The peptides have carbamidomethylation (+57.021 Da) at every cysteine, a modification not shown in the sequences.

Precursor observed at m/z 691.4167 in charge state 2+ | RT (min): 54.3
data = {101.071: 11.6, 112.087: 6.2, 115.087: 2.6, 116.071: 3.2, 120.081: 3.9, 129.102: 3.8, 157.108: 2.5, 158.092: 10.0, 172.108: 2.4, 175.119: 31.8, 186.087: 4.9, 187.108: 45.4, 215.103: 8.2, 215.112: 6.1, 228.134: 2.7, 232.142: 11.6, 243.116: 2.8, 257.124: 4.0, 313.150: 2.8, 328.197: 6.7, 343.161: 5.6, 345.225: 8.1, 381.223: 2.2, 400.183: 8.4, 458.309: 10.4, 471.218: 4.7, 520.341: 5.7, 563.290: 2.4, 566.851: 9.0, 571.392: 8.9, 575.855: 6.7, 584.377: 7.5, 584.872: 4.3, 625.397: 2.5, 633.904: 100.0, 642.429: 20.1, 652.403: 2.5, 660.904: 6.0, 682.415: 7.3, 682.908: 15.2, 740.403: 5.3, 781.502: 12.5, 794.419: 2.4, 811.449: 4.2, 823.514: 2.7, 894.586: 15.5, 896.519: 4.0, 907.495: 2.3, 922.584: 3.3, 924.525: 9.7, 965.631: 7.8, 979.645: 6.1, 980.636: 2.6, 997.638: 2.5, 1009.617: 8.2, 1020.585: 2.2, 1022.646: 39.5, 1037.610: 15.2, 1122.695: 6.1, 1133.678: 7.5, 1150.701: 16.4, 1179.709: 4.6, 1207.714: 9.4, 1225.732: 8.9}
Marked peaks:
633.904 → y12++
187.108 → a2
1022.646 → y10-NH3
175.119 → y1
642.429 → y6
1150.701 → b11
894.586 → y8-NH3
1037.610 → b10
682.908 → precursor-NH3++
781.502 → y7-NH3
101.071 → Imm-Q
232.142 → y2
458.309 → y4
158.092 → y1-NH3
924.525 → b9
1207.714 → b12
566.851 → b11-H2O++
571.392 → y5
400.183 → b4
1009.617 → a10
215.103 → b2
345.225 → y3
965.631 → y9-NH3
1133.678 → b11-NH3
682.415 → precursor-H2O++
328.197 → y3-NH3
575.855 → b11++
112.087 → Imm-R-NH3
1122.695 → a11
215.112 → y2-NH3
520.341 → y10++
343.161 → b3
740.403 → b7
186.087 → int(QG)
471.218 → b5
811.449 → b8
257.124 → int(QGA)
228.134 → int(VQ)
625.397 → y6-NH3
157.108 → y1-H2O
794.419 → b8-NH3
907.495 → b9-NH3
1020.585 → b10-NH3
Match: DVQGALRALLIGR
Estimated confidence: almost certain
Other candidates: none in contention
Modified residues: none | Calculated mass: 1380.8201 Da | Precursor mass error: -0.9 ppm | Matched intensity: 87% | Cleavages seen: 11 of 12 | Measured neutral mass: 1380.819 Da

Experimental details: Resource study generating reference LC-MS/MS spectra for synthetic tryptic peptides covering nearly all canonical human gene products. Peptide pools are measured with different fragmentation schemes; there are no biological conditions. Sample details: run type: standard. MS2 fragmentation method: HCD. Source: synthetic peptides.